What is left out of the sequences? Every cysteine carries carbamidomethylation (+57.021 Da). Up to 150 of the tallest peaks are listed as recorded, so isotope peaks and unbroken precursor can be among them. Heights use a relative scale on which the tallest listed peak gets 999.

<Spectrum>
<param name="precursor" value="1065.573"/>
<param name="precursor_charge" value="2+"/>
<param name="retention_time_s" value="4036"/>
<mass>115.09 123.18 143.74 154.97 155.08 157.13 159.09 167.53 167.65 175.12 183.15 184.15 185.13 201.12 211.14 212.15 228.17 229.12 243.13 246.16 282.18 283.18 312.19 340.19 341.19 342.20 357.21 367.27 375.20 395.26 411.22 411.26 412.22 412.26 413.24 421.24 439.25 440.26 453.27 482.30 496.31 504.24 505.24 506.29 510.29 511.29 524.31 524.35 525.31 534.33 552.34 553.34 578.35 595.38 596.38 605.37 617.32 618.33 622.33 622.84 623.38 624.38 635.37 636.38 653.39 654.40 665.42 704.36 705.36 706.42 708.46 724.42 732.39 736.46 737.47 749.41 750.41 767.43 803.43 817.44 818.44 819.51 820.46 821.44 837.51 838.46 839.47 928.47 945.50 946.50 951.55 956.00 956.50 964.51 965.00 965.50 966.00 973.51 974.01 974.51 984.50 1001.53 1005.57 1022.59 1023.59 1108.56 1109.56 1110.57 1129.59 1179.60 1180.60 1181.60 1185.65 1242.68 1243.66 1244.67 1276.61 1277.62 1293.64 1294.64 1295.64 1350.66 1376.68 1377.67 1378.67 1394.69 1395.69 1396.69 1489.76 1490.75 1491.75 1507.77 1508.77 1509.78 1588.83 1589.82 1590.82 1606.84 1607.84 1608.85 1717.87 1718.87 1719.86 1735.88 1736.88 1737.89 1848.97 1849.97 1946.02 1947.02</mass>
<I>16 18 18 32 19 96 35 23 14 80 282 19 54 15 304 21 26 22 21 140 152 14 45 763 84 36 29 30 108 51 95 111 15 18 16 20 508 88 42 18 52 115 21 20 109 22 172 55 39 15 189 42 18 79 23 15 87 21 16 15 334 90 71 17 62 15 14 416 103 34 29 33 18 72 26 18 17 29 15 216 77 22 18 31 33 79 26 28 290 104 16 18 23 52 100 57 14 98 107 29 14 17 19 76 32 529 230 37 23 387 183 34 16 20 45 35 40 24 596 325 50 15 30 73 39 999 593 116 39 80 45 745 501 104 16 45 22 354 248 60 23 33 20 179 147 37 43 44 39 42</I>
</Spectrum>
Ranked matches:
1) ALPLEVLTNAYQISLEEAR	very strong
Molecular formula: C95H156N24O31
Intensity explained: 90%
Bond coverage: 17 of 18
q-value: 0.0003
Observed mass: 2129.131 Da
Stretches of unproven order: A1-L2
Interpreted peaks:
- a2, 157.13
- y1, 175.12
- internal LP-CO, 183.15
- internal LP-CO isotope, 184.15
- b2, 185.13
- internal IS, 201.12
- internal LP, 211.14
- internal LP isotope, 212.15
- internal EV, 229.12
- internal LE, 243.13
- y2, 246.16
- b3, 282.18
- b3 isotope, 283.18
- internal PLE, 340.19
- internal PLE isotope, 341.19
- internal LEV, 342.20
- a4, 367.27
- y3, 375.20
- b4, 395.26
- internal PLEV, 439.25
- internal PLEV isotope, 440.26
- internal LPLE, 453.27
- a5, 496.31
- y4, 504.24
- y4 isotope, 505.24
- b5-H2O, 506.29
- b5, 524.31
- b5 isotope, 525.31
- internal PLEVL, 552.34
- internal PLEVL isotope, 553.34
- a6, 595.38
- a6 isotope, 596.38
- b6-H2O, 605.37
- y5, 617.32
- y5 isotope, 618.33
- b6, 623.38
- b6 isotope, 624.38
- internal PLEVLT, 653.39
- internal PLEVLT isotope, 654.40
- y6, 704.36
- y6 isotope, 705.36
- a7, 708.46
- b7, 736.46
- b7 isotope, 737.47
- y7, 817.44
- y7 isotope, 818.44
- b8, 837.51
- y8-NH3, 928.47
- y8, 945.50
- y8 isotope, 946.50
- b9, 951.55
- y17-H2O(2+), 964.51
- y17-NH3(2+), 965.00
- y17-NH3(2+) isotope, 965.50
- y17-NH3(2+) 2nd isotope, 966.00
- y17(2+), 973.51
- y17(2+) isotope, 974.01
- y17(2+) 2nd isotope, 974.51
- b10-NH3, 1005.57
- b10, 1022.59
- b10 isotope, 1023.59
- y9, 1108.56
- y9 isotope, 1109.56
- y9 2nd isotope, 1110.57
- y10, 1179.60
- y10 isotope, 1180.60
- y10 2nd isotope, 1181.60
- b11, 1185.65
- y11-NH3, 1276.61
- y11-NH3 isotope, 1277.62
- y11, 1293.64
- y11 isotope, 1294.64
- y11 2nd isotope, 1295.64
- y12-H2O, 1376.68
- y12-NH3, 1377.67
- y12-NH3 isotope, 1378.67
- y12, 1394.69
- y12 isotope, 1395.69
- y12 2nd isotope, 1396.69
- y13-H2O, 1489.76
- y13-NH3, 1490.75
- y13-NH3 isotope, 1491.75
- y13, 1507.77
- y13 isotope, 1508.77
- y13 2nd isotope, 1509.78
- y14-H2O, 1588.83
- y14-NH3, 1589.82
- y14-NH3 isotope, 1590.82
- y14, 1606.84
- y14 isotope, 1607.84
- y14 2nd isotope, 1608.85
- y15-H2O, 1717.87
- y15-NH3, 1718.87
- y15-NH3 isotope, 1719.86
- y15, 1735.88
- y15 isotope, 1736.88
- y15 2nd isotope, 1737.89
- y16, 1848.97
- y16 isotope, 1849.97
- y17, 1946.02
- y17 isotope, 1947.02

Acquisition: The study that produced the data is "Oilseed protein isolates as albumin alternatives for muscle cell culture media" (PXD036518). The sample: organism: Brassica napus; material: rapeseed protein isolate; extract: alkaline extraction, acid precipitation, soluble at pH 7.2, ultrafiltration 3 kDa. Digested with trypsin. Note that the data were acquired on Orbitrap Exploris 480 with HCD fragmentation.